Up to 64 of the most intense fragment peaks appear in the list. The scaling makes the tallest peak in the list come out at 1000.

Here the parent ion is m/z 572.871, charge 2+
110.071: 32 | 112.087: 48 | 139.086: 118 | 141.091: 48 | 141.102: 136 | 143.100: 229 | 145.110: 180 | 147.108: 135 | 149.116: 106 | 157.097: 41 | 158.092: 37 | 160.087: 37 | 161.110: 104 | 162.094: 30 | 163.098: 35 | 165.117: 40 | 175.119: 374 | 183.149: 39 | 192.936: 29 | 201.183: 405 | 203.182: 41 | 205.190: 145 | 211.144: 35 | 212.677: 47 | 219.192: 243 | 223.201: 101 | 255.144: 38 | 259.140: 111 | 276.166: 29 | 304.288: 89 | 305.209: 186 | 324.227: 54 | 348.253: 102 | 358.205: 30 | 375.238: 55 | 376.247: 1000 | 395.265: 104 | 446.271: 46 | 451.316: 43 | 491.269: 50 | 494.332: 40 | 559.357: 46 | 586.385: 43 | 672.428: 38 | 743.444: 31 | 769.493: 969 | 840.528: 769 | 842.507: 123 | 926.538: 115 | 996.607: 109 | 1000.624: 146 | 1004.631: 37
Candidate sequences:
1. [+304.2054]-APILAVTR | 70%
2. [+304.2054]-APIIAVTR | 30%
Measured neutral mass: 1143.727 Da
Peak labels (best match): imm(R-NH3) (112.087), y1-NH3 (158.092), y1 (175.119), y2-NH3 (259.140), y2 (276.166), internal PIL (324.227), a1 (348.253), y3-NH3 (358.205), y3 (375.238), b1 (376.247), internal PILA (395.265), y4 (446.271), internal PILAV (494.332), y5 (559.357), b3 (586.385), y6 (672.428), y7 (769.493)

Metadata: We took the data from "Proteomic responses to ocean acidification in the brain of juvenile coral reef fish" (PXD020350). The sample material stems from Acanthochromis polyacanthus. Sample details: material: whole brain; time: juvenile, 5 weeks old; extract: protein, tryptic peptides, SCX fractionated; mixed channels: control and elevated CO2 (short-term, long-term, inter-generational) for sensitive and tolerant parental phenotypes. Protein digestion was performed with trypsin. Acquisition instrument: Q Exactive HF.